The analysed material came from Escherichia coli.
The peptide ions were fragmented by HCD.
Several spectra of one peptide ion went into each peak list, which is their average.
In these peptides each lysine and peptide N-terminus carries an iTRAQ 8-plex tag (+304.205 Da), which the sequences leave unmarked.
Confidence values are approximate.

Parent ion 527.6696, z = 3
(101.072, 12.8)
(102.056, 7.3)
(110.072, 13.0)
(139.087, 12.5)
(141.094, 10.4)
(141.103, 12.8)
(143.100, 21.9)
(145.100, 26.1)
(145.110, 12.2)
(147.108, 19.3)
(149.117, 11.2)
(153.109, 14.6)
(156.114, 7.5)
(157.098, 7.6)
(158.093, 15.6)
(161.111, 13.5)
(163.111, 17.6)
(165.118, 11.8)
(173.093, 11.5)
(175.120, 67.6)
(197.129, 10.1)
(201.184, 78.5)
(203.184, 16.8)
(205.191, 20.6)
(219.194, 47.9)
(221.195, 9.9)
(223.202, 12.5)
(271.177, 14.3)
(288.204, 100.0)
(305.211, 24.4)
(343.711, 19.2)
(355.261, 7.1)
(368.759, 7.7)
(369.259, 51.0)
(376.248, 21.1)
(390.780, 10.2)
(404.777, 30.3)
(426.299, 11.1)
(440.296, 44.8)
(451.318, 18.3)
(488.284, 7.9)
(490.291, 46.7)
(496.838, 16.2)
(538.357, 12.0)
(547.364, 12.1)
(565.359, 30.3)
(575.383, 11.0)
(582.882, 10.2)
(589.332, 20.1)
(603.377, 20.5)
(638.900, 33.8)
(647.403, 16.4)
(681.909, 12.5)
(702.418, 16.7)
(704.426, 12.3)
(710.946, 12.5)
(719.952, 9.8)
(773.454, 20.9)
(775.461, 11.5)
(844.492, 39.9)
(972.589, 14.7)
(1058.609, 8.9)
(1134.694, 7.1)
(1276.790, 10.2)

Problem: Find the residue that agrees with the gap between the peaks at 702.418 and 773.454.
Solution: The spacing comes out at 71.036. That corresponds to alanine (A), residue mass 71.037.

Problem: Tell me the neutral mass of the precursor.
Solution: 1579.987 Da [(m/z − 1.00728) × 3].

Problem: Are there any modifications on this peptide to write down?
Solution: No, none to report.

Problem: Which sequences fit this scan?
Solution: KAAITAEIR - very strong, 99%

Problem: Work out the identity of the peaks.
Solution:
ion	m/z
y1	175.120
y2	288.204
y4	488.284
y5	589.332
y6	702.418
y7	773.454
y8	844.492
b1²⁺	369.259
b2²⁺	404.777
b3²⁺	440.296
b4²⁺	496.838
b5²⁺	547.364
b6²⁺	582.882
b7²⁺	647.403
y1-NH3	158.093
y2-NH3	271.177
b5-H2O²⁺	538.357
b7-NH3	1276.790
b7-NH3²⁺	638.900
int(TA-CO)	145.100
int(TA)	173.093
imm. E	102.056
cleaved tag	305.211

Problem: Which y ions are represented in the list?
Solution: y1, y2, y4, y5, y6, y7 and y8.

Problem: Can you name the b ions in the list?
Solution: b1, b2, b3, b4, b5, b6 and b7.

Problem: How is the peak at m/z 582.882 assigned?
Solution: The ion at m/z 582.882 is b6²⁺, corresponding to the first 6 residues (KAAITA), charge 2+.

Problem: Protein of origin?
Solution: Large ribosomal subunit protein uL15 (rplO, P02413), residues 70 to 78.